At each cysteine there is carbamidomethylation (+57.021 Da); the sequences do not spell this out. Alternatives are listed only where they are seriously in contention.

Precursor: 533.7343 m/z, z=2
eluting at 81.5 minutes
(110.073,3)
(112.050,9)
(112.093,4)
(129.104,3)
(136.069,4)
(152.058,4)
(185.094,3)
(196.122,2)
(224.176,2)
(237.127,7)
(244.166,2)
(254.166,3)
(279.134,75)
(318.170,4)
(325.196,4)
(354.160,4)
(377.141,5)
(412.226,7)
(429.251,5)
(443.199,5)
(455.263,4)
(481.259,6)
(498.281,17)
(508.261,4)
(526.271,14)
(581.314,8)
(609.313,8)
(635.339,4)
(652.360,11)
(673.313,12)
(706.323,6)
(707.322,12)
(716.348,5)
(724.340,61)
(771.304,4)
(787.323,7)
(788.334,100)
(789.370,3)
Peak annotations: 279.134 = y2; 325.196 = b3; 412.226 = b4; 526.271 = b5; 673.313 = b6; 788.334 = b7; 443.199 = b8++; 508.261 = b5-H2O; 609.313 = b6-CH4SO; 724.340 = b7-CH4SO; 771.304 = b7-NH3
Best hit: RPASNM(ox)DPY
Assignment confidence: very high, 99%
Mods: oxidation on M6; Elemental formula: C44H67N13O16S; Calculated monoisotopic mass: 1065.4549 Da; Error: -0.8 ppm; Intensity explained: 67%; Bond coverage: 6 of 8; Observed mass: 1065.454 Da; Peptide ends: one end was not made by the enzyme

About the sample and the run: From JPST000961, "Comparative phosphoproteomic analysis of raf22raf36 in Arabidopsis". Sample: Arabidopsis thaliana. Proteins were proteolysed with trypsin. Instrument | TripleTOF 5600.